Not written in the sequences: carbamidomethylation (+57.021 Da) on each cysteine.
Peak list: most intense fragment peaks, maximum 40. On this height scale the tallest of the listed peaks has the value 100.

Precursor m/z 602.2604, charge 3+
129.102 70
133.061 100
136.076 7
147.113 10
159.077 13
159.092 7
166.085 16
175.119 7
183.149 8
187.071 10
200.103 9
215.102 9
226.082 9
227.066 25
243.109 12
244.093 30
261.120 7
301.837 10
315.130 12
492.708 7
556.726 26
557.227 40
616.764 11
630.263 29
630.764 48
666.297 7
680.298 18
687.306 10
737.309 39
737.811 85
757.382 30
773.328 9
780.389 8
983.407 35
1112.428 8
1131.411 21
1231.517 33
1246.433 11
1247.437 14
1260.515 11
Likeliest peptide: KVDADDSHDEFVDAQN - 90%
Modifications: none
Mass error: +2.6 ppm
Matched intensity: 33%
Bonds covered: 6 of 15
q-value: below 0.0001
From protein: Oxysterol-binding protein (SMACR_02977, A0A8S8ZZK9)
Precursor neutral mass: 1803.759 Da
Residues whose order the peaks leave open: K1-D9, V12-D13
Ion assignments: 133.061 = y1 | 737.309 = b13 2+ | 983.407 = b9 | 244.093 = y2-NH3 | 630.263 = b11 2+ | 556.726 = b10 2+ | 243.109 = y2-H2O | 315.130 = y3-NH3 | 261.120 = y2

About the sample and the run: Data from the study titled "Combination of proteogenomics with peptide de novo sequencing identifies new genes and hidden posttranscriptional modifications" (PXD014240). Derived from Sordaria macrospora. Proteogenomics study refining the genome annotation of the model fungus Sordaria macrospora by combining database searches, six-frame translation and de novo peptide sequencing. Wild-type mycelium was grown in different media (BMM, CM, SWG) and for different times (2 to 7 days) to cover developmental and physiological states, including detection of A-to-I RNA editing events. Sample details: strain: R19027 (wild type); genotype: wild type; genome: PRJNA391581; material: mycelium; time: 7 days; medium: BMM liquid medium; method: trypsin digestion, pH 8. Enzymatic digestion was performed using trypsin.